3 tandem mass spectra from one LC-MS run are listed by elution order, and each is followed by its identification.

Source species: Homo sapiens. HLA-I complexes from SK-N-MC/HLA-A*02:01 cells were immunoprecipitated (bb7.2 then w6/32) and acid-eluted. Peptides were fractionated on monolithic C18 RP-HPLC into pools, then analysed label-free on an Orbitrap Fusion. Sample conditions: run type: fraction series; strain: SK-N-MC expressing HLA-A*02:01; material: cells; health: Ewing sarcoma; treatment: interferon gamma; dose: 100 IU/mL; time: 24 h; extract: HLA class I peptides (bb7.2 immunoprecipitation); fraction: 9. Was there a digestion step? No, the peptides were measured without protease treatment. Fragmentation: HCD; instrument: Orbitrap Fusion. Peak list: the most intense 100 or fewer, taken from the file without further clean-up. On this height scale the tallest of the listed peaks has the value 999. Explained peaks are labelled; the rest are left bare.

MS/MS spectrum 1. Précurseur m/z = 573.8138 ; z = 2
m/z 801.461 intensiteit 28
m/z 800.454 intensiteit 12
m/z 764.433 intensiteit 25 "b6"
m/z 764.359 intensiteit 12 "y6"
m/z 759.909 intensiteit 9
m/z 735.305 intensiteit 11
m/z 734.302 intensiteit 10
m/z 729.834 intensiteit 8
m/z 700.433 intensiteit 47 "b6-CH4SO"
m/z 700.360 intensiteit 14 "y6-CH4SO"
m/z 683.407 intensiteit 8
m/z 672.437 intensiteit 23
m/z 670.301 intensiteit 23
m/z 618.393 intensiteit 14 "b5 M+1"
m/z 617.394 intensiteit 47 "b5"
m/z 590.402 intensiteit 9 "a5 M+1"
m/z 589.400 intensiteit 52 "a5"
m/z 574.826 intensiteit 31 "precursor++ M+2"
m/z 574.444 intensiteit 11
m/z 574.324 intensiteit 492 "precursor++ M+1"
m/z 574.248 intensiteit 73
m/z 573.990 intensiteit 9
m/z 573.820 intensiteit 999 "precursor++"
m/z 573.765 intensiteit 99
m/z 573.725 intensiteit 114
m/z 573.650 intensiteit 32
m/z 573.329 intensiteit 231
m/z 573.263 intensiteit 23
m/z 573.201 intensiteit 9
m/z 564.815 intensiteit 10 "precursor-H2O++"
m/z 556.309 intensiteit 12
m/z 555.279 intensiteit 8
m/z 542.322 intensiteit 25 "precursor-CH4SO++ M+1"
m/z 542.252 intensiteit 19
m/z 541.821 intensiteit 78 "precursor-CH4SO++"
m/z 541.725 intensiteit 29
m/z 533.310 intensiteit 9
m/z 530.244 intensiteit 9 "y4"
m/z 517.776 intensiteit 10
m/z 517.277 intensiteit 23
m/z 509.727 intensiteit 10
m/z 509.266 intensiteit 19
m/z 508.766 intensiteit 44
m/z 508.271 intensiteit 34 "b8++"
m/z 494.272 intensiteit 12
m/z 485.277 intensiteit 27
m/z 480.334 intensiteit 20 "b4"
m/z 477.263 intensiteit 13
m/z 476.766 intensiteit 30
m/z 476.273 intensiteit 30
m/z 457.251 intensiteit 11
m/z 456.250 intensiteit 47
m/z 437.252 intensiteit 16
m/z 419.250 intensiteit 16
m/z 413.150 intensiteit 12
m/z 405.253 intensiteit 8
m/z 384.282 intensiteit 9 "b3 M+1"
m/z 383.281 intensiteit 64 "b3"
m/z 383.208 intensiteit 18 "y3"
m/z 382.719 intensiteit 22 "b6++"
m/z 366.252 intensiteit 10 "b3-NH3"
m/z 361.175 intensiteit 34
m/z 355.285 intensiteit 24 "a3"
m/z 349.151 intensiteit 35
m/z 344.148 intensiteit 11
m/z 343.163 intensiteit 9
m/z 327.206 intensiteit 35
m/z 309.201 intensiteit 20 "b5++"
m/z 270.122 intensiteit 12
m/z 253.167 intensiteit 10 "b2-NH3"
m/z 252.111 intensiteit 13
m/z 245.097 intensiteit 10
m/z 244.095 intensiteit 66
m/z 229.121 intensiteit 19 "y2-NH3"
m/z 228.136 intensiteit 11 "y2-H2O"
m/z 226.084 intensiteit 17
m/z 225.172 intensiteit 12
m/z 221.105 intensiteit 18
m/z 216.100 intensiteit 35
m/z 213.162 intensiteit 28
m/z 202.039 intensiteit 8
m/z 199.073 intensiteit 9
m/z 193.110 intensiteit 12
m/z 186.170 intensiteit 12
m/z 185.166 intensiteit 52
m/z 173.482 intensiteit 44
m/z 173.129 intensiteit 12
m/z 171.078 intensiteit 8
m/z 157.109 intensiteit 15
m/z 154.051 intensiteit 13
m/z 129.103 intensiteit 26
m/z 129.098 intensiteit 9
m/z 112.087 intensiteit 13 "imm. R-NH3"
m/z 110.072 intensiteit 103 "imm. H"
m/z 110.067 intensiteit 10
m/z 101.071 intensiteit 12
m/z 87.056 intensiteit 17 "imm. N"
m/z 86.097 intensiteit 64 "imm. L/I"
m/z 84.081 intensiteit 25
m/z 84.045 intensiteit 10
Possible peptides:
1. RLLPHM[Oxidation]HNI: almost certain, 99%
Monoisotopic mass: 1145.6128 Da; Error: +0.2 ppm; Bond coverage: 5 of 8; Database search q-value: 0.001; Protein: Transportin-1 (TNPO1, Q92973); Precursor neutral mass: 1145.613 Da; Stretches of unproven order: R1-L3, H7-N8

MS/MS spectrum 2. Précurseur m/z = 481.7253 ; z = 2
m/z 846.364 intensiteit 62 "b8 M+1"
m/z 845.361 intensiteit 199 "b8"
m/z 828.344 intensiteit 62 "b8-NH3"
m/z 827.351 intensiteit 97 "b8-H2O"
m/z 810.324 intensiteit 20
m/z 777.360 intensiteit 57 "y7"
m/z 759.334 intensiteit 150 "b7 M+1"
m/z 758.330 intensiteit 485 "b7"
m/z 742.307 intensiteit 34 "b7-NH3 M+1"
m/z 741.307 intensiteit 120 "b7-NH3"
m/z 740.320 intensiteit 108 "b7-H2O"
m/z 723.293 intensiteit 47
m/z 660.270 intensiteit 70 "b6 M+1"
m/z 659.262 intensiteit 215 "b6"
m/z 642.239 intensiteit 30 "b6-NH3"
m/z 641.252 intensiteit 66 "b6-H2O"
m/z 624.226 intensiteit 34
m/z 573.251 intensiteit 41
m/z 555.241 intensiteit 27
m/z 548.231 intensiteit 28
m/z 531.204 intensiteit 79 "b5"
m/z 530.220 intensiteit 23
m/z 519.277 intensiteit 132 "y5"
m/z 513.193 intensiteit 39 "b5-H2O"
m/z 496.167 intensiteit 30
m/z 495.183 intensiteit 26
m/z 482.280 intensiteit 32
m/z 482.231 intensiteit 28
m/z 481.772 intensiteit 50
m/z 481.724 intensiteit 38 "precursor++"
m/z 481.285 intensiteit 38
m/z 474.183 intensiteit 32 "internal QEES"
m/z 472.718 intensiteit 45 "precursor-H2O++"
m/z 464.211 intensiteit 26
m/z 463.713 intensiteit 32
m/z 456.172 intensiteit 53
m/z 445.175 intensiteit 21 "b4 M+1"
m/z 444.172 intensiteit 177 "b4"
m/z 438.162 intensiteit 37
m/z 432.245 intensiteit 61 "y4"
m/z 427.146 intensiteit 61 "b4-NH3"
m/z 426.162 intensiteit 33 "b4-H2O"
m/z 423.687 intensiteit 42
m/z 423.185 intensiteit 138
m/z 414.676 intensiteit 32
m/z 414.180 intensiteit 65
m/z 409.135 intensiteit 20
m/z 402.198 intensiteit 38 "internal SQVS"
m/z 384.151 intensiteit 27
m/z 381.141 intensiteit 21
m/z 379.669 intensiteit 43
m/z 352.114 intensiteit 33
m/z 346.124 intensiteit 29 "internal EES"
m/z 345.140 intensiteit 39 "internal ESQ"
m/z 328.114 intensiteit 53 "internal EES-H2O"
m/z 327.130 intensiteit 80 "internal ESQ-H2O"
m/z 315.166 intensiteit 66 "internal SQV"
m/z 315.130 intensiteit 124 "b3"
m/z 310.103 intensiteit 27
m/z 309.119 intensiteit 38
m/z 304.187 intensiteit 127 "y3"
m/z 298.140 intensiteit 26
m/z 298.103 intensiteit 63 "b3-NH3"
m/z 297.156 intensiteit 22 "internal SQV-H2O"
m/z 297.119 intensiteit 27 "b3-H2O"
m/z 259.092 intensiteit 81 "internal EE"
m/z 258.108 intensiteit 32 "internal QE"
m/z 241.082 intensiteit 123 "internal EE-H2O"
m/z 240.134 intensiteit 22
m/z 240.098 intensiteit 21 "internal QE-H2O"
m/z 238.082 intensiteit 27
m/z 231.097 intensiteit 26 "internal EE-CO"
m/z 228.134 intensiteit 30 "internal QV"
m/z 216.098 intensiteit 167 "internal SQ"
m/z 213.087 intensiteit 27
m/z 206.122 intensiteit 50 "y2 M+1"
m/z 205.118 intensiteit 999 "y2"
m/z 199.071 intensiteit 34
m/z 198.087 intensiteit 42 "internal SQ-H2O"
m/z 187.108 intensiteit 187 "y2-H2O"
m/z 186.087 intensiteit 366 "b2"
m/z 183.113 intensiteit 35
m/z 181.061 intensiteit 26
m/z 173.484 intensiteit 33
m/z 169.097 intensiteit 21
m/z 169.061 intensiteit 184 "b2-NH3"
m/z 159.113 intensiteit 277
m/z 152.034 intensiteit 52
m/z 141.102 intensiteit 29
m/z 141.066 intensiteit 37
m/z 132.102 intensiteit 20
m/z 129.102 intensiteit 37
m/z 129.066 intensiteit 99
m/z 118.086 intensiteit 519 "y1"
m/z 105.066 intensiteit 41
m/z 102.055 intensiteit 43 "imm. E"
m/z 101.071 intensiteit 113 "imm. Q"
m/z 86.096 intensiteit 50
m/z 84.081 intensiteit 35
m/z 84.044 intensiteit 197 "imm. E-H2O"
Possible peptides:
1. GQEESQVSV: almost certain, 99%
Monoisotopic mass: 961.4353 Da; Error: +0.8 ppm; Bond coverage: 7 of 8; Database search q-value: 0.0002; Protein: Methionine synthase reductase (MTRR, Q9UBK8); Precursor neutral mass: 961.436 Da; Stretches of unproven order: G1-Q2

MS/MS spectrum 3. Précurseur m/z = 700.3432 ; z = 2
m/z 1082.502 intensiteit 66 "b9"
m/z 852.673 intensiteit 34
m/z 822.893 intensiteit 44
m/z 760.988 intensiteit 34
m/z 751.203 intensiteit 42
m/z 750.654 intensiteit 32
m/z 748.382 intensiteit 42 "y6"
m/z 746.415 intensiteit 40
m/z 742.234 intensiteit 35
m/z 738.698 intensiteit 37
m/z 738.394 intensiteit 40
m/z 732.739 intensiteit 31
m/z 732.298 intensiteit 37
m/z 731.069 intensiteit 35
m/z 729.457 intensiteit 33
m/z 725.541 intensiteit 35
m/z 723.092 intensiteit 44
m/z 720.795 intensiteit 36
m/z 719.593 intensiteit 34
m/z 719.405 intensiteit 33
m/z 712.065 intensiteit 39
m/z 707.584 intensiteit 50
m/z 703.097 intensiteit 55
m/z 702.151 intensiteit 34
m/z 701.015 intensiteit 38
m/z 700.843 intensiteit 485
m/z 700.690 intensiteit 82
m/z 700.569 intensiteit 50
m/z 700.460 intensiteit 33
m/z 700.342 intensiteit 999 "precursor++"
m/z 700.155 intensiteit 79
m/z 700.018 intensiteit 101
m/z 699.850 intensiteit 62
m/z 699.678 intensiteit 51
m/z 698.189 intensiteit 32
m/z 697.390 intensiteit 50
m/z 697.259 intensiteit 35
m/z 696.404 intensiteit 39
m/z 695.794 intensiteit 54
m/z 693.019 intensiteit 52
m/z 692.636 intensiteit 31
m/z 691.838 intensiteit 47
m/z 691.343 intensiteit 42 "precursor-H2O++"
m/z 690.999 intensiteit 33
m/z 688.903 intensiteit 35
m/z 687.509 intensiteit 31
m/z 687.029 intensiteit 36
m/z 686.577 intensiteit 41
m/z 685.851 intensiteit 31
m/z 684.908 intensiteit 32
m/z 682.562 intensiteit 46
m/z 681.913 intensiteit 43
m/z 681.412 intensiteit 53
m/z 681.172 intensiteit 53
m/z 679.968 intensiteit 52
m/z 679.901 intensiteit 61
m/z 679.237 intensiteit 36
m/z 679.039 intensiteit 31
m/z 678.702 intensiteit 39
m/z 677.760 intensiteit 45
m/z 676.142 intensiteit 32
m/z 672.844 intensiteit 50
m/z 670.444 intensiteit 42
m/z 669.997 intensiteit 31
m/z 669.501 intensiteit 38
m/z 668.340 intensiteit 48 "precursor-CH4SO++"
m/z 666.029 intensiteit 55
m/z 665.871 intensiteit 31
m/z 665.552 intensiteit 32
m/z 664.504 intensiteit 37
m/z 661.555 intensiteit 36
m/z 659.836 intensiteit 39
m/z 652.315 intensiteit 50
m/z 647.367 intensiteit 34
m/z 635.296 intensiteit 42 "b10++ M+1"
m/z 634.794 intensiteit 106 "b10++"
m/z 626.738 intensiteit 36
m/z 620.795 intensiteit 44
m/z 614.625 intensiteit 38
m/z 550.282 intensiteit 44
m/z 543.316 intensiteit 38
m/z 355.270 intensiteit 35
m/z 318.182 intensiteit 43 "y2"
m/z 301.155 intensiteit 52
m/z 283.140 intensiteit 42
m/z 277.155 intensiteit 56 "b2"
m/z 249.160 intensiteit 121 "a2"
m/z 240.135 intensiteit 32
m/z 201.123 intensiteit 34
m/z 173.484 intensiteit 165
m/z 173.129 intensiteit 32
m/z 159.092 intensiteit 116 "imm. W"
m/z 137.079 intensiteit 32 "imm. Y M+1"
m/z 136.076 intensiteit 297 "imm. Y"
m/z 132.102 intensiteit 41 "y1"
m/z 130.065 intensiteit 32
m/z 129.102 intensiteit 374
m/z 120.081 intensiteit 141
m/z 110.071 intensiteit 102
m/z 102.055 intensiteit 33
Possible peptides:
1. YLM[Oxidation]DINGKMWL: highly likely, 85%
Monoisotopic mass: 1398.6676 Da; Error: +3.0 ppm; Bond coverage: 4 of 10; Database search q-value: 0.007; Protein: E3 ubiquitin-protein ligase RNF213 (RNF213, Q63HN8); Precursor neutral mass: 1398.672 Da; Stretches of unproven order: Y1-L2, M3-I5, N6-M9